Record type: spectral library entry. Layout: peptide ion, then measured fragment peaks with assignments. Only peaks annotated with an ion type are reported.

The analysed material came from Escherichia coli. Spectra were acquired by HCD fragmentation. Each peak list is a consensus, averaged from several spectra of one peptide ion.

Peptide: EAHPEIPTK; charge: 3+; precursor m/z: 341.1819
- 101.1075 [4] imm(K)
- 102.0552 [11] a1
- 110.0714 [64] imm(H)
- 116.0706 [4] y2-NH3++
- 129.1022 [75] y1-H2O
- 130.0862 [54] y1-NH3
- 147.1126 [80] y1
- 171.1125 [26] int(PT-CO)
- 173.0925 [3] a2
- 173.1100 [26] y3++
- 181.0947 [5] int(PT-H2O)
- 183.1488 [7] int(IP-CO)
- 199.1074 [28] int(PT)
- 209.1034 [8] int(AH)
- 211.1437 [4] int(IP)
- 227.1021 [22] int(PE)
- 230.1493 [15] y2-H2O
- 235.1187 [9] int(HP)
- 248.1600 [55] y2
- 273.6184 [6] b5-H2O++
- 320.1347 [100] b3-H2O
- 327.2021 [9] y3-H2O
- 338.1450 [8] b3
- 345.2126 [64] y3
- 346.1503 [6] int(HPE-H2O)
- 364.1600 [4] int(HPE)
- 417.1879 [18] b4-H2O
- 435.1981 [7] b4
- 546.2300 [76] b5-H2O
- 564.2450 [6] b5
- 659.3136 [3] b6-H2O
- 684.3921 [4] y6
How sure: 99%

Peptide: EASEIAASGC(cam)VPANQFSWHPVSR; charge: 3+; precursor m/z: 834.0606
- 101.0712 [4] imm(Q)
- 102.0553 [19] a1
- 110.0715 [16] imm(H)
- 120.0808 [27] imm(F)
- 133.0429 [8] imm(C(cam))
- 141.1025 [4] int(PA-CO)
- 157.1333 [7] int(IA-CO)
- 159.0765 [8] int(AS)
- 159.0906 [4] imm(W)
- 169.0970 [6] int(PA)
- 173.0919 [18] a2
- 175.1191 [37] y1
- 183.0766 [8] b2-H2O
- 185.1283 [10] int(IA)
- 189.0870 [4] int(SE-CO)
- 199.0714 [26] int(SE-H2O)
- 201.0868 [17] b2
- 217.0821 [35] int(SE)
- 218.0588 [12] int(GC(cam))
- 262.1516 [9] y2
- 270.1077 [26] b3-H2O
- 283.1404 [5] int(PAN)
- 284.1599 [8] int(PVS)
- 288.1180 [9] b3
- 305.0910 [17] int(SGC(cam))
- 312.1547 [4] int(SEI-H2O)
- 330.1664 [17] int(SEI)
- 399.1507 [29] b4-H2O
- 411.2000 [4] int(PANQ)
- 417.1606 [21] b4
- 458.2723 [100] y4
- 502.2534 [5] a5
- 512.2350 [16] b5-H2O
- 530.2493 [5] b5
- 583.2723 [12] b6-H2O
- 595.3308 [38] y5
- 601.2796 [5] b6
- 704.8376 [8] y12-NH3++
- 713.3543 [80] y12++
- 762.8870 [6] y13++
- 781.4119 [8] y6
- 868.4484 [26] y7
- 914.9260 [14] y16++
- 950.4470 [19] y17++
- 977.4581 [5] y18-NH3++
- 985.9681 [17] y18++
- 1015.5122 [20] y8
- 1143.5592 [6] y9
- 1257.5994 [7] y10
- 1425.7019 [89] y12
How sure: 99%

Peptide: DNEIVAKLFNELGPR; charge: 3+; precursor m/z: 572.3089
- 102.0548 [14] imm(E)
- 112.0870 [13] imm(R-NH3)
- 120.0808 [100] imm(F)
- 158.0925 [15] y1-NH3
- 175.1191 [67] y1
- 202.0827 [11] a2
- 213.0515 [9] b2-NH3
- 230.0774 [27] b2
- 255.1458 [9] y2-NH3
- 272.1716 [7] y2
- 329.1930 [12] y3
- 342.0941 [9] b3-NH3
- 359.1212 [12] b3
- 442.2778 [13] y4
- 685.3622 [15] y6
- 832.4302 [31] y7
- 945.5156 [33] y8
- 1144.6573 [9] y10
How sure: 99%

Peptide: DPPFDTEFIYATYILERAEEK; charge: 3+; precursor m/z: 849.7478
- 185.0929 [100] a2
- 213.0879 [42] b2
- 258.1456 [11] y2-H2O
- 276.1567 [11] y2
- 292.1309 [13] b3-H2O
- 310.1410 [17] b3
- 342.1839 [9] int(PPF)
- 360.1547 [26] int(PFD)
- 378.1669 [8] int(TEF)
- 457.2092 [11] b4
- 461.2039 [7] int(PFDT)
- 572.2378 [9] b5
- 590.2487 [13] int(PFDTE)
- 632.3416 [13] y5
- 737.3138 [19] int(PFDTEF)
- 743.3808 [12] y12++
- 761.3820 [10] y6
- 779.0552 [7] y19+++
- 811.4092 [22] y20+++
- 873.4567 [11] y14++
- 874.4661 [27] y7
- 875.4821 [16] y7 13C
- 987.5540 [21] y8
- 1046.0201 [22] y17++
- 1062.4814 [7] b9
- 1119.5583 [17] y18++
- 1150.6100 [22] y9
- 1159.0774 [9] y19-H2O++
- 1168.0922 [52] y19++
- 1251.6647 [32] y10
- 1322.7013 [33] y11
- 1485.7751 [58] y12
- 1598.8427 [15] y13
- 1745.9189 [11] y14
How sure: 99%

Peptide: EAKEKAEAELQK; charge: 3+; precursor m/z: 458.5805
- 101.0713 [18] imm(Q)
- 101.1077 [3] imm(K)
- 102.0553 [40] a1
- 129.1023 [100] y1-H2O
- 130.0863 [27] y1-NH3
- 147.1127 [33] y1
- 173.0919 [18] a2
- 183.0765 [9] b2-H2O
- 201.0867 [16] b2
- 257.1613 [8] y2-H2O
- 275.1712 [11] y2
- 311.1710 [18] b3-H2O
- 320.1766 [12] b6-H2O++
- 384.6956 [9] b7-H2O++
- 388.2552 [10] y3
- 415.5671 [5] y11+++
- 420.2158 [5] b8-H2O++
- 440.2132 [15] b4-H2O
- 450.2456 [5] y8-NH3++
- 452.5770 [66] precursor-H2O+++
- 484.7384 [11] b9-H2O++
- 514.2737 [6] y9-H2O++
- 517.2986 [9] y4
- 523.2785 [5] y9++
- 541.2796 [9] b10-H2O++
- 550.2918 [5] b10++
- 588.3352 [20] y5
- 605.3109 [3] b11-H2O++
- 717.3756 [9] y6
- 788.4128 [8] y7
- 968.4658 [10] b9-H2O
How sure: 99%